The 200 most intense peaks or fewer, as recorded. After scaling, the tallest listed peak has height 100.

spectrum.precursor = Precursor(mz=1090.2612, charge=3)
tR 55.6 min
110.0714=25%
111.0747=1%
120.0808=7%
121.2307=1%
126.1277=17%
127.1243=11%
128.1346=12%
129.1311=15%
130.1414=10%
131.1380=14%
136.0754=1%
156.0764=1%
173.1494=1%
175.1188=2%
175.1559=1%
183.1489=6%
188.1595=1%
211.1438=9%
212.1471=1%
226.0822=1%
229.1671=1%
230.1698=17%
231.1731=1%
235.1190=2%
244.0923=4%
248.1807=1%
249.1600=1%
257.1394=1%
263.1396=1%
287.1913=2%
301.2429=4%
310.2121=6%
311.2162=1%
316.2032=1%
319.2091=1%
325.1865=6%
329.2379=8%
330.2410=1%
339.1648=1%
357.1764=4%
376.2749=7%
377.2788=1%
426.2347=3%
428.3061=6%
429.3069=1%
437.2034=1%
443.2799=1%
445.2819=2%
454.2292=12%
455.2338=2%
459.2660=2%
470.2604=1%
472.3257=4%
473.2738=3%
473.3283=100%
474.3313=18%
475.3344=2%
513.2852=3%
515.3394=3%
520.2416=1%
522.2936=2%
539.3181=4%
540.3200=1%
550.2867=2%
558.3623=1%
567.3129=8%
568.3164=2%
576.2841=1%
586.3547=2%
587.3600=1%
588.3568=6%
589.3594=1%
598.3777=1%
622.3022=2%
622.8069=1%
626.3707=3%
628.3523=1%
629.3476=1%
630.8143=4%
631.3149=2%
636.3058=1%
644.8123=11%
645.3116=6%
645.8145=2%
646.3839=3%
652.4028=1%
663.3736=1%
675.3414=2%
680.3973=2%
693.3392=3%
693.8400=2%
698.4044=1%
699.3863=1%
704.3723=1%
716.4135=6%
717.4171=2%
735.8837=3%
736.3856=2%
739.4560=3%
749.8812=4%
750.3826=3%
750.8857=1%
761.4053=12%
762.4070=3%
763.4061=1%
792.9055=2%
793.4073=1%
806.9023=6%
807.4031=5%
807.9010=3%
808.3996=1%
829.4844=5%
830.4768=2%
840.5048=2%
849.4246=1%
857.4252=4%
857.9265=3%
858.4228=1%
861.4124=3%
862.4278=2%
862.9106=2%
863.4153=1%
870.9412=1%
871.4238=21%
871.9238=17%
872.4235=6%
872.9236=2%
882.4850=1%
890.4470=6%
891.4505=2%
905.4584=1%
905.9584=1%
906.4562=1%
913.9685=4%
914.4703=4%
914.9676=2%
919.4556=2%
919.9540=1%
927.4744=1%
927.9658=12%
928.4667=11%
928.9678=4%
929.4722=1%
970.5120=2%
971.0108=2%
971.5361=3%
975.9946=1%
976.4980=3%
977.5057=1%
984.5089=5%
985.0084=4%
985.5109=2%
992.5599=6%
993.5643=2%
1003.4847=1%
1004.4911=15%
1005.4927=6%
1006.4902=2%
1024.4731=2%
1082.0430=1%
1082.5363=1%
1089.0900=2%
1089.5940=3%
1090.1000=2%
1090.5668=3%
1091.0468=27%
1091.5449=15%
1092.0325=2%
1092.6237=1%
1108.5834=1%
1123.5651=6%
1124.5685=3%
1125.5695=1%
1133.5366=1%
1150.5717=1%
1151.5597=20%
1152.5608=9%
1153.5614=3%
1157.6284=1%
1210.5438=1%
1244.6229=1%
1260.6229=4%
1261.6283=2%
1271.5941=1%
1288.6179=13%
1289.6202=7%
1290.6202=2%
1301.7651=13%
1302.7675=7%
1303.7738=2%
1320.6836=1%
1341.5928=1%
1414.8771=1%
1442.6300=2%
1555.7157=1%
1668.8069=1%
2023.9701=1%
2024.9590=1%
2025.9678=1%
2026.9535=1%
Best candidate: (tmt)-VVSMDENFHPLNELIPLVYIQDPK(tmt)
Conf.: very strong, 99%
Alternative assignments: n/a
PTMs: a TMT 6/10/11-plex tag on the N-terminus and a TMT 6/10/11-plex tag on K24; Molecular formula: C145[13C]8H240N32[15N]2O42S; Error: -0.0 ppm; Species: Homo sapiens; Order not shown by the fragments: P16-V18, Y19-I20
Fragment ions:
imm(H) 110.0714
imm(H) isotope 111.0747
imm(F) 120.0808
reporter ion 126.1277
reporter ion 127.1243
reporter ion 128.1346
reporter ion 129.1311
reporter ion 130.1414
reporter ion 131.1380
imm(Y) 136.0754
internal PL-CO 183.1489
internal PL 211.1438
internal PL isotope 212.1471
internal EN-H2O 226.0822
tag ion 230.1698
tag ion isotope 231.1731
internal HP 235.1190
internal EN 244.0923
internal VY 263.1396
a1 301.2429
internal PLV 310.2121
internal PLV isotope 311.2162
internal PLN 325.1865
b1 329.2379
b1 isotope 330.2410
internal LNE-H2O 339.1648
internal LNE 357.1764
y1 376.2749
y1 isotope 377.2788
b2 428.3061
b2 isotope 429.3069
internal PLNE 454.2292
internal PLNE isotope 455.2338
internal LNEL 470.2604
internal PLVY 473.2738
y2 473.3283
y2 isotope 474.3313
y2 2nd isotope 475.3344
b3 515.3394
internal YIQD 520.2416
internal PLNEL 567.3129
internal PLNEL isotope 568.3164
y3 588.3568
y3 isotope 589.3594
b9-NH3++ 636.3058
b9++ 644.8123
b9++ isotope 645.3116
b9++ 2nd isotope 645.8145
b4 646.3839
internal PLNELI 680.3973
b10++ 693.3392
b10++ isotope 693.8400
y4-H2O 698.4044
y4-NH3 699.3863
y4 716.4135
y4 isotope 717.4171
b11++ 749.8812
b11++ isotope 750.3826
b11++ 2nd isotope 750.8857
b5 761.4053
b5 isotope 762.4070
b5 2nd isotope 763.4061
b12++ 806.9023
b12++ isotope 807.4031
b12++ 2nd isotope 807.9010
b12++ 3rd isotope 808.3996
b13-NH3++ 862.9106
b13-NH3++ isotope 863.4153
b13++ 871.4238
b13++ isotope 871.9238
b13++ 2nd isotope 872.4235
b13++ 3rd isotope 872.9236
b6 890.4470
b6 isotope 891.4505
b14-NH3++ 919.4556
b14-NH3++ isotope 919.9540
b14++ 927.9658
b14++ isotope 928.4667
b14++ 2nd isotope 928.9678
b14++ 3rd isotope 929.4722
b15-NH3++ 975.9946
a7 976.4980
a7 isotope 977.5057
b15++ 984.5089
b15++ isotope 985.0084
b15++ 2nd isotope 985.5109
y6 992.5599
y6 isotope 993.5643
b7 1004.4911
b7 isotope 1005.4927
b7 2nd isotope 1006.4902
a8 1123.5651
a8 isotope 1124.5685
a8 2nd isotope 1125.5695
b8 1151.5597
b8 isotope 1152.5608
b8 2nd isotope 1153.5614
a9 1260.6229
a9 isotope 1261.6283
b9-NH3 1271.5941
b9 1288.6179
b9 isotope 1289.6202
b9 2nd isotope 1290.6202
y9 1301.7651
y9 isotope 1302.7675
y9 2nd isotope 1303.7738

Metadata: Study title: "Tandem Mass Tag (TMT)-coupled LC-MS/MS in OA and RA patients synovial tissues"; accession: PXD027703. Sample: Homo sapiens. The sample: run type: fraction series; material: synovial tissue; mixed groups: rheumatoid arthritis pools and osteoarthritis pools; extract: high pH reversed-phase peptide fraction. The peptides come from proteins digested with trypsin. Note that the data were acquired on Q Exactive with HCD fragmentation.